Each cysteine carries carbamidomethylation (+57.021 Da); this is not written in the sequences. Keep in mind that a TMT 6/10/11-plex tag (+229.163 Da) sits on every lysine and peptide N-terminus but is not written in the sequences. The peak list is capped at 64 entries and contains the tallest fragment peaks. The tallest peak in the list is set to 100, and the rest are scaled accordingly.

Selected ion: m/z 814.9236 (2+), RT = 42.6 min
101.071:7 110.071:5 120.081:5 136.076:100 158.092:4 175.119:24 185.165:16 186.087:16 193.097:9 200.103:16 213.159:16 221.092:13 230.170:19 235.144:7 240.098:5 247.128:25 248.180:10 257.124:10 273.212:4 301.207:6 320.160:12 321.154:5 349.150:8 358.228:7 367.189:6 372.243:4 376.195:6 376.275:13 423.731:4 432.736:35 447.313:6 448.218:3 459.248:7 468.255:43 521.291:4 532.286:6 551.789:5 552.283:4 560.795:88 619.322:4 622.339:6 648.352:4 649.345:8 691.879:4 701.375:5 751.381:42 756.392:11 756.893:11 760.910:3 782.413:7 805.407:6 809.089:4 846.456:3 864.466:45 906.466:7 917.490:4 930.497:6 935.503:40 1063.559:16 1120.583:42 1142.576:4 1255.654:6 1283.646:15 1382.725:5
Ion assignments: 247.128 [y2], 358.228 [b1], 521.291 [b2], 622.339 [b3], 751.381 [b4], 864.466 [b5], 935.503 [b6], 1063.559 [b7], 1120.583 [b8], 1283.646 [b9], 1382.725 [b10], 846.456 [b5-18], 917.490 [b6-18], 1255.654 [a9], 257.124 [internal-AQG], 320.160 [internal-GYV], 349.150 [internal-QGY], 448.218 [internal-QGYV], 101.071 [imm(Q)], 136.076 [imm(Y)], 230.170 [tag ion]
Interpretation: QYTELAQGYVID
Posterior probability: 99%
Not ruled out: none found
Elemental formula: C71[13C]4H114N15[15N]O24
Theoretical neutral mass: 1627.8296 Da
Explained intensity: 47%
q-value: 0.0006
Precursor neutral mass: 1627.833 Da
Residues whose order the peaks leave open: I11-D12

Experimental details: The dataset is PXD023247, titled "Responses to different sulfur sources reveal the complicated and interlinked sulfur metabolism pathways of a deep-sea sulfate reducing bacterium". The sample was sourced from Oceanidesulfovibrio marinus. The sample: run type: fraction series; strain: CS1; material: cells. The proteins underwent trypsin digestion. Run on Q Exactive Plus, fragmented with HCD.